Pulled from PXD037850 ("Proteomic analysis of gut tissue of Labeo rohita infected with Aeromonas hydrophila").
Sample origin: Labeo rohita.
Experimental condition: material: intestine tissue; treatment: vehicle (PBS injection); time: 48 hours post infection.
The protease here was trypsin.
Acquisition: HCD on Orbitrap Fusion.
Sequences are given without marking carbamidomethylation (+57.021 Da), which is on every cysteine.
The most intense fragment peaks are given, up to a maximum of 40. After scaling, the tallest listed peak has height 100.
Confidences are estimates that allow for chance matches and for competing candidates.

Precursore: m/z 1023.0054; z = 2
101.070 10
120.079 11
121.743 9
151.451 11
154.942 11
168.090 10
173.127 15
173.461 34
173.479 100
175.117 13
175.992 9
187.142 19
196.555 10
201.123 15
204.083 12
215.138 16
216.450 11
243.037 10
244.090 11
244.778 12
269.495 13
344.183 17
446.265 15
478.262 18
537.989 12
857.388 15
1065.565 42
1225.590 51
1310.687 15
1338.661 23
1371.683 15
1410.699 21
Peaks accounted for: 1225.59 is y10+; 1065.57 is y9+; 1338.66 is y11+; 187.14 is a2+; 344.18 is b3+; 215.14 is b2+; 175.12 is y1+
Ranking:
#1 TLEEYAICPDLHIDLSR - 90%
Molecular formula: C89H141N23O30S | Calculated mass: 2043.9935 Da | Error: +1.3 ppm | Matched intensity: 30% | Measured neutral mass: 2043.996 Da